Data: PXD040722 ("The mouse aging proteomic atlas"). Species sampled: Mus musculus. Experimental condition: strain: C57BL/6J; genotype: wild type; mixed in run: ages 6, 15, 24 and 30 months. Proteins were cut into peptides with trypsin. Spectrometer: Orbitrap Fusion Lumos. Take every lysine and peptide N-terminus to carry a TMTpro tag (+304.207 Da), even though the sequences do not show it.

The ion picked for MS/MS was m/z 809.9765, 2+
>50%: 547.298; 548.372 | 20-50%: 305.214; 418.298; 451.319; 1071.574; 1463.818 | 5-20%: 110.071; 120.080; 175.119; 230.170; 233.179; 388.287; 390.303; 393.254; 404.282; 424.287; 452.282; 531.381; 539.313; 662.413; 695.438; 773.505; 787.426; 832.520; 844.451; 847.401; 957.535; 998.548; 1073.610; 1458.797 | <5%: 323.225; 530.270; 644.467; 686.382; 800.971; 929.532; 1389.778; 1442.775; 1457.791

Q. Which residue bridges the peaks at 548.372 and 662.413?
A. The residue mass of asparagine (N) is 114.043, which matches the gap of 114.041.

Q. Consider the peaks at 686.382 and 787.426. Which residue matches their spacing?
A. For a gap of 101.044, the match is threonine (T), with residue mass 101.048.

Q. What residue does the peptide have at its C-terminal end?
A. The residue is lysine (K).

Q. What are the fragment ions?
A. y1 +K = 451.319; y2 +P = 548.372; y3 +N = 662.413; y5 +GL = 832.520; b1 +F = 452.282; b2 +S = 539.313; b3 +F = 686.382; b4 +T = 787.426; b5 +G = 844.451; b6 +L = 957.535; b7 +N = 1071.574; a1 = 424.287; prec-H2O++ = 800.971; imm. F = 120.080; whole tag = 305.214

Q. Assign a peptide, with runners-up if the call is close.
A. FSFTGLNPK
P(correct): 99%
Also possible: none